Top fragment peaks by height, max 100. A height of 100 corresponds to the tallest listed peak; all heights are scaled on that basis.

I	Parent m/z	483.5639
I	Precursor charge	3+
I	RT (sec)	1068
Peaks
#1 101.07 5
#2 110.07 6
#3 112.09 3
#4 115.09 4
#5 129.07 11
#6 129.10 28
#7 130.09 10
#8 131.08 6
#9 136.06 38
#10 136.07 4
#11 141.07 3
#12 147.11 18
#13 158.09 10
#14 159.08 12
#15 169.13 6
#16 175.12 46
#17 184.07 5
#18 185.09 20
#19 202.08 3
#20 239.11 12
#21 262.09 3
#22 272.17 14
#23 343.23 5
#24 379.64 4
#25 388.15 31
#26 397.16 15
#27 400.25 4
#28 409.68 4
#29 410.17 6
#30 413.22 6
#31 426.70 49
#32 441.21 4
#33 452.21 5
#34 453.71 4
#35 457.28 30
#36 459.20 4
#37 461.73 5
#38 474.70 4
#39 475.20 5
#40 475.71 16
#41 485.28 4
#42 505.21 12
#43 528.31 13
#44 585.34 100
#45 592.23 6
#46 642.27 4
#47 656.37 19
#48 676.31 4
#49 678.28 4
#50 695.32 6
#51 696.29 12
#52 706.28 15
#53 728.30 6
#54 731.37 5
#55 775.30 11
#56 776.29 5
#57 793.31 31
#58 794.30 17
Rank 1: KM[+15.9949]NDSNSAGAGGPVK (firm)
Formula: C57H97N19O23S
Calculated monoisotopic mass: 1447.6725 Da
Precursor error: -1.8 ppm
Explained intensity: 55%
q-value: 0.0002
Order taken from the database: K1-D4, P13-V14
Interpreted peaks: 585.34 [y7+]; 388.15 [b7-H2O++]; 793.31 [b7+]; 457.28 [y5+]; 129.10 [y1-H2O+]; 656.37 [y8+]; 147.11 [y1+]; 397.16 [b7++]; 706.28 [b6+]; 528.31 [y6+]; 505.21 [b4+]; 159.08 [int(SA)]; 129.07 [int(AG)]; 775.30 [b7-H2O+]; 130.09 [y1-NH3+]; 131.08 [int(SA-CO)]; 592.23 [b5+]; 184.07 [int(SN-H2O)]; 101.07 [int(AG-CO)]; 776.29 [b7-NH3+]; 343.23 [y3+]; 400.25 [y4+]; 441.21 [b4-CH4SO+]; 678.28 [a6+]; 141.07 [int(SA-H2O)]; 202.08 [int(SN)]; 262.09 [int(M[+15.9949]N)]

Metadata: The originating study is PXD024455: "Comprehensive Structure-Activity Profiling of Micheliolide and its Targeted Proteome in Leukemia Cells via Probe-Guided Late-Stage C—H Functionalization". Source species: Homo sapiens. Sample details: strain: M9-ENL1; material: cell lysate; extract: neutravidin pull-down with biotinylated micheliolide probe. Peptides were generated by digestion with trypsin. Setup: Q Exactive Plus, HCD.